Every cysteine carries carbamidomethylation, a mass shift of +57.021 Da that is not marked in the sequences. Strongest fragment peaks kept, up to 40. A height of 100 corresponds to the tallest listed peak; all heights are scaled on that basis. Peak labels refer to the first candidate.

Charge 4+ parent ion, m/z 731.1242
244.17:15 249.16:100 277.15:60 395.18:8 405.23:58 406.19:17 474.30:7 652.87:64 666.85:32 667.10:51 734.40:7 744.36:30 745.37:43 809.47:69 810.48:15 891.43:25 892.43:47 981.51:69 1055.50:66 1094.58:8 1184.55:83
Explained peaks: 474.30 y4 | 809.47 y7 | 405.23 y7^2 | 981.51 y9 | 1094.58 y10 | 652.87 y12^2 | 734.40 y13^2 | 666.85 y24^4 | 395.18 b3 | 406.19 internal-IEY | 667.10 y24^4 M+1
Proposed peptide: AWHDTSDTIGKIEYPLIGDPTHVISR - 0.90
Calculated monoisotopic mass: 2920.4719 Da | Precursor error: -1.4 ppm | Backbone bonds with an ion: 8 of 25 | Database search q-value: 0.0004 | Source protein: Alkyl hydroperoxide reductase C (ahpC, Q88K52) | Location: 81-106 | Precursor neutral mass: 2920.468 Da | Residues the ladder does not order: A1-W2, D4-E13, P15-L16, G18-D19, P20-H22, V23-R26

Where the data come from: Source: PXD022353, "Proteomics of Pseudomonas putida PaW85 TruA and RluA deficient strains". The specimen is from Pseudomonas putida KT2440. The sample: strain: PaW85 (KT2440 isogenic); material: whole cells; genotype: wild type; medium: M9 glucose + casamino acids; time: mid-log phase. The peptides result from digestion with trypsin. Instrument used: LTQ Orbitrap XL.